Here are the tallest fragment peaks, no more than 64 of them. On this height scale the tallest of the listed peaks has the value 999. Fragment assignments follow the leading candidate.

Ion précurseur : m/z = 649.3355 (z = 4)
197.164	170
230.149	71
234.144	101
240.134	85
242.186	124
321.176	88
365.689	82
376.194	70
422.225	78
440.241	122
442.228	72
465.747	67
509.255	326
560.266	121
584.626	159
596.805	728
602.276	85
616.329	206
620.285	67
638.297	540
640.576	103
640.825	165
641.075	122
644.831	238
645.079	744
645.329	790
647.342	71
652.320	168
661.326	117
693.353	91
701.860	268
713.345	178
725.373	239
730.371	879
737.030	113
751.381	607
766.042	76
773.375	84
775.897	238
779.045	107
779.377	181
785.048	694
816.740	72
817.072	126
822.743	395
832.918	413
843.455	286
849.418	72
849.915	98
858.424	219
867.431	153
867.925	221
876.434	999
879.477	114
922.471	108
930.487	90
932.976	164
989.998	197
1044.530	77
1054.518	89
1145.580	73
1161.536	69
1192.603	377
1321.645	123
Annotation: y2 +SK = 234.144; y3 +S = 321.176; y4 +T = 422.225; y5 +S = 509.255; y6 +E = 638.297; y7 +L = 751.381; y7^2 = 376.194; y8 +K = 879.477; y8^2 = 440.241; y11 +PSE = 1192.603; y11^2 = 596.805; y12 +E = 1321.645; y12^2 = 661.326; y13^2 +K = 725.373; y14^2 +T = 775.897; y15^2 +N = 832.918; y16^2 +S = 876.434; y16^3 = 584.626; y17^2 +I = 932.976; y18^2 +N = 989.998; y19^2 +E = 1054.518; y20^3 +T = 737.030; y21^3 +S = 766.042; y22^3 +G = 785.048; y23^3 +I = 822.743; b2 +KI = 242.186; b6 = 616.329; b7 +N = 730.371; b7^2 = 365.689; b8 +I = 843.455; b9 +S = 930.487; b9^2 = 465.747; b10 +N = 1044.530; b11 +T = 1145.580; b13^2 +KE = 701.860; b16^2 +PSE = 858.424; b17^2 +K = 922.471; b23^3 = 816.740; y6-18 = 620.285; y12-18^2 = 652.320; y16-18^2 = 867.431; y16-17^2 = 867.925; b7-17 = 713.345; b13-17^2 = 693.353; b16-18^2 = 849.418; b16-17^2 = 849.915; parent-18^4 = 644.831; parent-17^4 = 645.079; int. TK = 230.149; int. KEPS = 442.228; parent-17^4 M+1 = 645.329; b23^3 M+1 = 817.072
What it could be:
#1 KIGSTENISNTKEPSEKLESTSSK: confident, 99%
Modified residues: none
Chemical formula: C107H184N30O44
Calculated mass: 2593.3083 Da
Precursor error: +1.8 ppm
Matched intensity: 90%
Bond coverage: 21 of 23
Source protein: E3 ubiquitin-protein ligase RBBP6 (RBBP6, Q7Z6E9)
Location: 1218-1241
Organism: Homo sapiens
Neutral mass: 2593.313 Da
Order not fixed by the main ion series: P14-E16

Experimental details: The sample analysed here came from Homo sapiens. The sample: strain: HEK293T; material: cells. Proteolytic enzyme: trypsin. Spectra were acquired by HCD fragmentation.